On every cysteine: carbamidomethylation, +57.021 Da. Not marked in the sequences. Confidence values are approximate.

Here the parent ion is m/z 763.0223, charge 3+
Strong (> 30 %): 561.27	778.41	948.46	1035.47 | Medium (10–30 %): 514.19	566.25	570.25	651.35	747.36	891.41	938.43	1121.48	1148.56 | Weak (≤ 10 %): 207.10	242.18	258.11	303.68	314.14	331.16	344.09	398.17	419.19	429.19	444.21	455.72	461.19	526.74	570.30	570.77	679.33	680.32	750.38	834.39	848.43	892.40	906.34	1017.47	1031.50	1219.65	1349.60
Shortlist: {"FSHGHIVCNSLSGGSWGDELK": 0.99}
Calculated monoisotopic mass: 2286.0488 Da; Intensity explained: 62%
Peak labels: y_6 (747.36); y_7 (834.39); y_8 (891.41); y_9 (948.46); y_10 (1035.47); y_11 (1148.56); b_4 (429.19); b_5 (566.25); b_6 (679.33); b_7 (778.41); b_8 (938.43); b_9 2+ (526.74); b_10 2+ (570.25); b_17 2+ (892.40); y_10-H2O (1017.47); b_6-H2O 2+ (331.16); b_10-H2O (1121.48)

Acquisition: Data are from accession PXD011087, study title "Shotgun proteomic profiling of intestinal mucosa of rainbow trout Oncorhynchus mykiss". Material from Oncorhynchus mykiss was analysed. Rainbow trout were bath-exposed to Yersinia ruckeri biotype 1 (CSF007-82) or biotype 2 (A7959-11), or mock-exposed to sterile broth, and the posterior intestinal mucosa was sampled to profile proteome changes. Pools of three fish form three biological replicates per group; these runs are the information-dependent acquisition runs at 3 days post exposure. The sample: material: posterior intestinal mucosa; treatment: Yersinia ruckeri biotype 1 (CSF007-82) bath exposure; time: 3 days post exposure; extract: FASP tryptic digest. The protein sample was treated with trypsin for digestion. What were the spectra measured on? TripleTOF 5600.